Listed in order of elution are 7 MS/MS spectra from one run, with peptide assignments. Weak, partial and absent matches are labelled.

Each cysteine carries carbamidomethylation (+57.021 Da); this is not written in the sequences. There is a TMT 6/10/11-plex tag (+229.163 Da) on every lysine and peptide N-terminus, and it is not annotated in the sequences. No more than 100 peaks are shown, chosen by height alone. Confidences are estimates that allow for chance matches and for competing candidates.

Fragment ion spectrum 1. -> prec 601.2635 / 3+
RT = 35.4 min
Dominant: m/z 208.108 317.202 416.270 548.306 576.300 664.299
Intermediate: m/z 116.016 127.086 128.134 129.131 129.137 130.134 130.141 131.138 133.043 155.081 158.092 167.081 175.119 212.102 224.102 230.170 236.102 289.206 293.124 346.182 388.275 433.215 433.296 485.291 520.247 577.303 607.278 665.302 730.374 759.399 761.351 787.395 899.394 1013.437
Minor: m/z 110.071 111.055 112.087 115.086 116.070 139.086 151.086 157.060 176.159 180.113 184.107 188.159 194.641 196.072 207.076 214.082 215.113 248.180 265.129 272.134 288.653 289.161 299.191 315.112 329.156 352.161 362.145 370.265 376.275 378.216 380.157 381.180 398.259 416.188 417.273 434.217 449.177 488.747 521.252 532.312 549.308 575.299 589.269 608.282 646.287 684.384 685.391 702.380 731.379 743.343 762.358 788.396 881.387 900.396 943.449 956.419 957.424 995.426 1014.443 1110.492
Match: SVCPGGSS(+79.97)PGSSSGGGR
ID confidence: 80%
Other candidates: SVCPGGS(+79.97)SPGSSSGGGR (15%)
The peaks do not settle the modification site.
Protein's organism: Homo sapiens
What each peak is, taking the likeliest candidate:
* 112.087 = imm R-NH3
* 127.086 = internal PG-CO
* 128.134 = tag reporter
* 129.131 = tag reporter
* 129.137 = tag reporter
* 130.134 = tag reporter
* 130.141 = tag reporter
* 131.138 = tag reporter
* 133.043 = imm C(cam)
* 155.081 = internal PG
* 158.092 = y1-NH3
* 175.119 = y1
* 208.108 = y5-H2O++
* 212.102 = internal PGG
* 215.113 = y2-NH3
* 230.170 = cleaved tag
* 272.134 = y3-NH3
* 289.161 = y3
* 289.206 = a1
* 315.112 = internal CPG
* 317.202 = b1
* 329.156 = y4-NH3
* 346.182 = y4
* 381.180 = y9++
* 388.275 = a2
* 398.259 = b2-H2O
* 416.188 = y5-NH3
* 416.270 = b2
* 417.273 = b2 13C
* 433.215 = y5
* 434.217 = y5 13C
* 520.247 = y6
* 521.252 = y6 13C
* 548.306 = a3
* 549.308 = a3 13C
* 576.300 = b3
* 577.303 = b3 13C
* 589.269 = y7-H2O
* 607.278 = y7
* 608.282 = y7 13C
* 646.287 = y8-H2O
* 664.299 = y8
* 665.302 = y8 13C
* 702.380 = a5
* 730.374 = b5
* 731.379 = b5 13C
* 743.343 = y9-H2O
* 759.399 = a6
* 761.351 = y9
* 762.358 = y9 13C
* 787.395 = b6
* 788.396 = b6 13C
* 943.449 = b8-H3PO4

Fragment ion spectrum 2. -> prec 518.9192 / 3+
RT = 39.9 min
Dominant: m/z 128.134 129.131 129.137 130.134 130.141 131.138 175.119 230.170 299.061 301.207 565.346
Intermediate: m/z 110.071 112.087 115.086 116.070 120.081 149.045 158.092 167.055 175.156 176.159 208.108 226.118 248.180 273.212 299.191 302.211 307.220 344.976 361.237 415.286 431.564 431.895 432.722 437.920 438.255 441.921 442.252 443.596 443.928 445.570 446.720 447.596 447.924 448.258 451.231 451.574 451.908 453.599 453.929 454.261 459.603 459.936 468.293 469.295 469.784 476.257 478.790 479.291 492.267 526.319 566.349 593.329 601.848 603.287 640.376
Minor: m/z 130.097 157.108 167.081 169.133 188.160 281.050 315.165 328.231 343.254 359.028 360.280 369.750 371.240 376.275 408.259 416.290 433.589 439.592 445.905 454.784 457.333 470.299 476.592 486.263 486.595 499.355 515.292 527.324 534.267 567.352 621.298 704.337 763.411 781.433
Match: LRRT(+79.97)ST(+79.97)FER
ID confidence: 80%
Other candidates: LRRT(+79.97)S(+79.97)TFER (15%)
The peaks do not settle the modification site.
Protein's organism: Homo sapiens
What each peak is, taking the likeliest candidate:
* 112.087 = imm R-NH3
* 120.081 = imm F
* 128.134 = tag reporter
* 129.131 = tag reporter
* 129.137 = tag reporter
* 130.134 = tag reporter
* 130.141 = tag reporter
* 131.138 = tag reporter
* 157.108 = y1-H2O
* 158.092 = y1-NH3
* 175.119 = y1
* 226.118 = y3++
* 230.170 = cleaved tag
* 328.231 = b3++
* 343.254 = b1
* 369.750 = b4-H3PO4++
* 451.231 = y3
* 486.263 = p-H3PO4+++
* 486.595 = p-H3PO4+++ 13C
* 499.355 = b2
* 534.267 = y4-H3PO4
* 621.298 = y5-H3PO4

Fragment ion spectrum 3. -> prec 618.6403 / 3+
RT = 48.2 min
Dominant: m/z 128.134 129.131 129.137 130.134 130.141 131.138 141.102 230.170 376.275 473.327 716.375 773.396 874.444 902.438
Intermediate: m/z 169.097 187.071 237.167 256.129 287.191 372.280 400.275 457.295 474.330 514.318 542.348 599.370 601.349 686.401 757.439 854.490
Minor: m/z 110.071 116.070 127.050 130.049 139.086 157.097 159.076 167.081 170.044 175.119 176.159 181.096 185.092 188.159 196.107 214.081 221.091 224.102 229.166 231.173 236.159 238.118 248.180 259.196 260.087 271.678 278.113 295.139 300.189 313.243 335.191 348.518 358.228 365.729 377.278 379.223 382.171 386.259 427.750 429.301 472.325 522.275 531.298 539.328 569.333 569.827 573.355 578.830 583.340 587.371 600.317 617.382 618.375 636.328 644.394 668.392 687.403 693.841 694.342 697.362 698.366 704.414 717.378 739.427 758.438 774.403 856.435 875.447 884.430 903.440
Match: GLGGSDGEPASGS(+79.97)PK
ID confidence: 99%
Other candidates: none close
PTMs: phosphorylation on S13
Protein's organism: Homo sapiens
Residues the ladder does not order: P9-S13
What each peak is:
* 128.134 = tag reporter
* 129.131 = tag reporter
* 129.137 = tag reporter
* 130.134 = tag reporter
* 130.141 = tag reporter
* 131.138 = tag reporter
* 141.102 = internal PA-CO
* 159.076 = internal AS
* 169.097 = internal PA
* 187.071 = internal GE
* 230.170 = cleaved tag
* 231.173 = cleaved tag 13C
* 237.167 = y2++
* 238.118 = internal PAS-H2O
* 256.129 = internal PAS
* 259.196 = a1
* 260.087 = internal GSD
* 271.678 = y3-H3PO4++
* 287.191 = b1
* 300.189 = y4-H3PO4++
* 372.280 = a2
* 376.275 = y1
* 377.278 = y1 13C
* 379.223 = y6-H3PO4++
* 400.275 = b2
* 427.750 = y7-H3PO4++
* 429.301 = a3
* 457.295 = b3
* 473.327 = y2
* 474.330 = y2 13C
* 514.318 = b4
* 542.348 = y3-H3PO4
* 573.355 = a5
* 583.340 = b5-H2O
* 599.370 = y4-H3PO4
* 601.349 = b5
* 686.401 = y5-H3PO4
* 687.403 = y5-H3PO4 13C
* 698.366 = b6-H2O
* 716.375 = b6
* 717.378 = b6 13C
* 757.439 = y6-H3PO4
* 758.438 = y6-H3PO4 13C
* 773.396 = b7
* 774.403 = b7 13C
* 854.490 = y7-H3PO4
* 874.444 = a8
* 875.447 = a8 13C
* 884.430 = b8-H2O
* 902.438 = b8
* 903.440 = b8 13C

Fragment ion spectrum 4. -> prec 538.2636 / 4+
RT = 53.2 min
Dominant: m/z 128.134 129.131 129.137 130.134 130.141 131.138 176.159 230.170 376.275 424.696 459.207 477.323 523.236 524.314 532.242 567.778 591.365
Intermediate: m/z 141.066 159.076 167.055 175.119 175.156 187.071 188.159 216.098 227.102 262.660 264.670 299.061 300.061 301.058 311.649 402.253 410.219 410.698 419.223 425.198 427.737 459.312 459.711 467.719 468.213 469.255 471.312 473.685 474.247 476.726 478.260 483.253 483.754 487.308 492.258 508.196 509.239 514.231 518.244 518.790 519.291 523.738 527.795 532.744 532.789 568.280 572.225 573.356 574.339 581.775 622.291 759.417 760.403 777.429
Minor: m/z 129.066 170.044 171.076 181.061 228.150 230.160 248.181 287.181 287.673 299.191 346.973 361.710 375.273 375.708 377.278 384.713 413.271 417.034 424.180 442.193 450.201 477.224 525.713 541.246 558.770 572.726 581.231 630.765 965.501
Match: S(+79.97)RS(+79.97)PESQVIGENTK
ID confidence: 99%
Other candidates: none close
PTMs: phosphorylation on S1 and phosphorylation on S3
Protein's organism: Homo sapiens
Residues the ladder does not order: S1-E5, S6-Q7, G10-E11
What each peak is:
* 128.134 = tag reporter
* 129.131 = tag reporter
* 129.137 = tag reporter
* 130.134 = tag reporter
* 130.141 = tag reporter
* 131.138 = tag reporter
* 228.150 = b2-H3PO4++
* 230.160 = y2-H2O++
* 230.170 = cleaved tag
* 287.181 = y3-H2O++
* 287.673 = y3-NH3++
* 311.649 = b3-H3PO4++
* 376.275 = y1
* 377.278 = y1 13C
* 424.696 = b5-H3PO4++
* 425.198 = b5-H3PO4++ 13C
* 442.193 = internal PESQ
* 459.312 = y2-H2O
* 468.213 = b6-H3PO4++
* 473.685 = b5++
* 477.323 = y2
* 508.196 = b6-H2O++
* 532.242 = b7-H3PO4++
* 532.744 = b7-H3PO4++ 13C
* 572.225 = b7-H2O++
* 572.726 = b7-H2O++ 13C
* 573.356 = y3-H2O
* 574.339 = y3-NH3
* 581.231 = b7++
* 581.775 = b8-H3PO4++
* 591.365 = y3
* 622.291 = b3-H3PO4
* 630.765 = b8++
* 759.417 = y5-H2O
* 760.403 = y5-NH3
* 777.429 = y5

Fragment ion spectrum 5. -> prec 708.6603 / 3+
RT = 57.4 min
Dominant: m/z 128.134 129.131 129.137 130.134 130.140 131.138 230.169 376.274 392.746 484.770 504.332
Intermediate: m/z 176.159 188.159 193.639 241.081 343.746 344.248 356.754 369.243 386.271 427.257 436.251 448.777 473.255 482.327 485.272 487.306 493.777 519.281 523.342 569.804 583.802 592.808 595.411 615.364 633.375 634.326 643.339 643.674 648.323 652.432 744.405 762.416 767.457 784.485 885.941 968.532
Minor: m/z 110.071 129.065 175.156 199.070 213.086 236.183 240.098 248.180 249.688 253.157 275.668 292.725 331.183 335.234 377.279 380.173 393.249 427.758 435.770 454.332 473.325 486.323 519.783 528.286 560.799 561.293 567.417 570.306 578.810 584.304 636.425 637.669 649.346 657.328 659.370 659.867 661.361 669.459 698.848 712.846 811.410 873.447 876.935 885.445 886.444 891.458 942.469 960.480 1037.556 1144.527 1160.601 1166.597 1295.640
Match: RLLGDS(+79.97)DS(+79.97)EEEQK
ID confidence: 99%
Other candidates: none close
PTMs: phosphorylation on S6 and phosphorylation on S8
Protein's organism: Homo sapiens
Residues the ladder does not order: L2-G4, S6-S8
What each peak is:
* 128.134 = tag reporter
* 129.131 = tag reporter
* 129.137 = tag reporter
* 130.134 = tag reporter
* 130.140 = tag reporter
* 131.138 = tag reporter
* 193.639 = b1++
* 230.169 = cleaved tag
* 335.234 = b4++
* 376.274 = y1
* 377.279 = y1 13C
* 386.271 = b1
* 392.746 = b5++
* 393.249 = b5++ 13C
* 427.257 = b6-H3PO4++
* 427.758 = b6-H3PO4++ 13C
* 482.327 = b2-NH3
* 484.770 = b7-H3PO4++
* 485.272 = b7-H3PO4++ 13C
* 486.323 = y2-H2O
* 487.306 = y2-NH3
* 504.332 = y2
* 595.411 = b3-NH3
* 615.364 = y3-H2O
* 633.375 = y3
* 652.432 = b4-NH3
* 669.459 = b4
* 744.405 = y4-H2O
* 762.416 = y4
* 767.457 = b5-NH3
* 784.485 = b5
* 873.447 = y5-H2O
* 891.458 = y5
* 960.480 = y6-H3PO4
* 968.532 = b7-H3PO4

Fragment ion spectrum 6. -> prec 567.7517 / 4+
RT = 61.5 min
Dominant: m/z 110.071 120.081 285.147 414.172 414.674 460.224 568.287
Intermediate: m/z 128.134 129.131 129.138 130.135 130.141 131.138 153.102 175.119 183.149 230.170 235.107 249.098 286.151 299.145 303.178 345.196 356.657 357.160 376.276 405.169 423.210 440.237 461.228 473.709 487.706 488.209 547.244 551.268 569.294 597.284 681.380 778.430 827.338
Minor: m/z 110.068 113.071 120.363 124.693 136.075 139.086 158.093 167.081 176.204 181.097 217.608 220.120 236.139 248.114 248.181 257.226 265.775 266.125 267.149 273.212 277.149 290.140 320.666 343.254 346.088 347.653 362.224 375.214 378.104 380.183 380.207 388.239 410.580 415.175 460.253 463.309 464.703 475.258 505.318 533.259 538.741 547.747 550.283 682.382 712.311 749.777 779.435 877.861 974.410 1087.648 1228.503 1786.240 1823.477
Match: DDHDDFFSTT(+79.97)PLQHQR
ID confidence: 60%
Other candidates: DDHDDFFS(+79.97)TTPLQHQR (25%); DDHDDFFST(+79.97)TPLQHQR (10%)
The peaks do not settle the modification site.
Protein's organism: Homo sapiens
What each peak is, taking the likeliest candidate:
* 110.071 = imm H
* 120.081 = imm F
* 128.134 = tag reporter
* 129.131 = tag reporter
* 129.138 = tag reporter
* 130.135 = tag reporter
* 130.141 = tag reporter
* 131.138 = tag reporter
* 158.093 = y1-NH3
* 175.119 = y1
* 230.170 = cleaved tag
* 235.107 = internal FS
* 266.125 = internal QH
* 290.140 = b3-H2O++
* 299.145 = b3++
* 303.178 = y2
* 345.196 = b1
* 347.653 = b4-H2O++
* 356.657 = b4++
* 357.160 = b4++ 13C
* 405.169 = b5-H2O++
* 414.172 = b5++
* 414.674 = b5++ 13C
* 415.175 = b5++ 13C2
* 423.210 = y3-NH3
* 440.237 = y3
* 460.224 = b2
* 461.228 = b2 13C
* 487.706 = b6++
* 488.209 = b6++ 13C
* 550.283 = y4-H2O
* 551.268 = y4-NH3
* 597.284 = b3
* 681.380 = y5
* 682.382 = y5 13C
* 712.311 = b4
* 778.430 = y6
* 779.435 = y6 13C
* 827.338 = b5
* 974.410 = b6

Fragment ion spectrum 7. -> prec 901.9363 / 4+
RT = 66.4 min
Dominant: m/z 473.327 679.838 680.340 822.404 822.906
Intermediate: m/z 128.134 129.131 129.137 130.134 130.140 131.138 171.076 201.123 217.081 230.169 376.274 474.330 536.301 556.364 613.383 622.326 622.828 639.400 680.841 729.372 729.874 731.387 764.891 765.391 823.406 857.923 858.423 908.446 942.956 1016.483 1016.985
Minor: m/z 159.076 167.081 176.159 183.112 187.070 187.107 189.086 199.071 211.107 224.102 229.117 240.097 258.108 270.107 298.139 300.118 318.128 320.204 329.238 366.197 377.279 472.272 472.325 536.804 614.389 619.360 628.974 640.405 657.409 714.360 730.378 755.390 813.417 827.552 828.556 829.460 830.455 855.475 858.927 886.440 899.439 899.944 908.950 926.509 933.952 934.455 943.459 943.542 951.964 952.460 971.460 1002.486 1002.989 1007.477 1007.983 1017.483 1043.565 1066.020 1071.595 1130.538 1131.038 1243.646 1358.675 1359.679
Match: ERTDVIQGDDVADATSEVEVSSTSETT(+79.97)PK
ID confidence: 95%
Other candidates: none close
PTMs: phosphorylation on T27
Protein's organism: Homo sapiens
Residues the ladder does not order: E1-D4, G8-D9, V20-T23, S24-E25, T26-T27
What each peak is:
* 128.134 = tag reporter
* 129.131 = tag reporter
* 129.137 = tag reporter
* 130.134 = tag reporter
* 130.140 = tag reporter
* 131.138 = tag reporter
* 159.076 = internal AD-CO
* 171.076 = internal TS-H2O
* 187.070 = internal AD
* 187.107 = internal VS
* 189.086 = internal TS
* 199.071 = internal TD-H2O
* 201.123 = internal EV-CO
* 211.107 = internal EV-H2O
* 217.081 = internal TD
* 229.117 = internal EV
* 230.169 = cleaved tag
* 258.108 = internal ADA
* 300.118 = internal TSE-H2O
* 318.128 = internal TSE
* 366.197 = b4++
* 376.274 = y1
* 377.279 = y1 13C
* 472.272 = b6++
* 473.327 = y2
* 474.330 = y2 13C
* 536.301 = b7++
* 536.804 = b7++ 13C
* 556.364 = y3-H3PO4
* 622.326 = b9++
* 622.828 = b9++ 13C
* 657.409 = y4-H3PO4
* 679.838 = b10++
* 680.340 = b10++ 13C
* 680.841 = b10++ 13C2
* 714.360 = b4-NH3
* 729.372 = b11++
* 729.874 = b11++ 13C
* 730.378 = b11++ 13C2
* 731.387 = b4
* 755.390 = y4
* 764.891 = b12++
* 765.391 = b12++ 13C
* 822.404 = b13++
* 822.906 = b13++ 13C
* 823.406 = b13++ 13C2
* 830.455 = b5
* 857.923 = b14++
* 858.423 = b14++ 13C
* 858.927 = b14++ 13C2
* 899.439 = b15-H2O++
* 899.944 = b15-H2O++ 13C
* 908.446 = b15++
* 908.950 = b15++ 13C
* 926.509 = b6-NH3
* 942.956 = b16-H2O++
* 943.459 = b16-H2O++ 13C
* 943.542 = b6
* 951.964 = b16++
* 952.460 = b16++ 13C
* 971.460 = y6
* 1007.477 = b17-H2O++
* 1007.983 = b17-H2O++ 13C
* 1016.483 = b17++
* 1016.985 = b17++ 13C
* 1017.483 = b17++ 13C2
* 1066.020 = b18++
* 1071.595 = b7
* 1130.538 = b19++
* 1131.038 = b19++ 13C
* 1243.646 = b9
* 1358.675 = b10
* 1359.679 = b10 13C

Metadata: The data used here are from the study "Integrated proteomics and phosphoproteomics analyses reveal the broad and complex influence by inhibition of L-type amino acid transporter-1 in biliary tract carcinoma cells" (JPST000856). Source organism: Homo sapiens. Sample conditions: strain: KKU-213; material: biliary tract cancer cells; extract: IMAC phosphopeptide enrichment. Peptides were generated by digestion with trypsin. Mass spectrometer: Q Exactive.